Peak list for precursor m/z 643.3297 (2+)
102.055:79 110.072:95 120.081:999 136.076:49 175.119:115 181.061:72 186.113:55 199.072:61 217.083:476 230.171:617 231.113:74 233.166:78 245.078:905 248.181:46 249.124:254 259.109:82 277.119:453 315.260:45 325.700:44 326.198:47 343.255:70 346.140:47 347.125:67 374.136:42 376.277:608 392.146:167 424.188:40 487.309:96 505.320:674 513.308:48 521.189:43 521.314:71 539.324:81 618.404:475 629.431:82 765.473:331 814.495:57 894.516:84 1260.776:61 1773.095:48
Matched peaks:
- Imm-E, 102.055
- Imm-F, 120.081
- a2, 217.083
- tag ion, 230.171
- b2, 245.078
- internal-EF-CO, 249.124
- internal-EF-H2O, 259.109
- internal-EF, 277.119
- b3-H2O, 374.136
- y1, 376.277
- b3, 392.146
- internal-FEF, 424.188
- y2-H2O, 487.309
- y2, 505.320
- b4, 521.189
- y3, 618.404
- y4, 765.473
- y5, 894.516
Peptide call: DEFEFLEK[TMT6plex], 99%
Elemental formula: C57[13C]4H89N10[15N]O19
Intensity explained: 82%
Backbone bonds with an ion: 6 of 7
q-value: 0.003
Protein: E3 ubiquitin/ISG15 ligase TRIM25 (TRIM25, Q14258)
Position in protein: 303-310
Organism: Homo sapiens
Residues whose order the peaks leave open: D1-E2

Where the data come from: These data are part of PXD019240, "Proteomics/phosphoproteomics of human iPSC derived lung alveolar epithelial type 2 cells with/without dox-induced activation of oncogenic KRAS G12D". Sample organism: Homo sapiens. Experimental condition: strain: iPSC line with NKX2-1 GFP and SFTPC tdTomato reporters; material: iPSC-derived alveolar epithelial type 2 cells; genotype: doxycycline-inducible KRAS G12D in AAVS1; extract: whole proteome; tmt mix: doxycycline vs vehicle. Proteolysis was carried out with trypsin. The measurements were made on Q Exactive HF-X. These are deconvoluted peaks, so an ion of higher charge, the precursor included, can appear at its 1+ m/z.